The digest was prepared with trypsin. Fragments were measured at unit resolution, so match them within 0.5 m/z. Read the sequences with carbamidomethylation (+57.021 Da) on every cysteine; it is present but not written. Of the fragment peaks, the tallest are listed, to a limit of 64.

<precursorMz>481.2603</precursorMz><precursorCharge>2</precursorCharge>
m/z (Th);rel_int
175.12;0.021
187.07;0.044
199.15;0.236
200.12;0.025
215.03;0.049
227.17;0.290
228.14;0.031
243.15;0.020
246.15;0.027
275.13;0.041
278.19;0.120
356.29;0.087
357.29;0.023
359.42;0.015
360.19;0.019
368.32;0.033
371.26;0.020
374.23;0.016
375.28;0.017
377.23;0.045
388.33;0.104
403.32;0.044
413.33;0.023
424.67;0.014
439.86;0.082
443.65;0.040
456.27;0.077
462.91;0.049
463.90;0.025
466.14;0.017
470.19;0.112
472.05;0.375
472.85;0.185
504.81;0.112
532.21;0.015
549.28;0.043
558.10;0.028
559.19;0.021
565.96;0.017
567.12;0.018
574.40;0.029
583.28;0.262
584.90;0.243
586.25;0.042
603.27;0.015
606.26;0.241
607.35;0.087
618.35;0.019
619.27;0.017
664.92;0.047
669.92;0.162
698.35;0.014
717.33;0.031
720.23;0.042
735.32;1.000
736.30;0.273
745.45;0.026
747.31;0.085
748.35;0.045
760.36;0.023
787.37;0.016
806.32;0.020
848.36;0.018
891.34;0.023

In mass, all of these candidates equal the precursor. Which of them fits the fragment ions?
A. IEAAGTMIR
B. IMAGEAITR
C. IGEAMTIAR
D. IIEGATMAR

Candidate D, IIEGATMAR.

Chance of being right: 99%
Explained peaks: y1 175.12, a2 199.15, b2 227.17, y2 246.15, y5++ 275.13, b3 356.29, b3 isotope 357.29, y7++ 368.32, y3 377.23, b4 413.33, a5 456.27, parent-H2O++ 472.05, y5 549.28, y6 606.26, y6 isotope 607.35, b7-H2O 698.35, y7-H2O 717.33, y7 735.32, y7 isotope 736.30, b8 787.37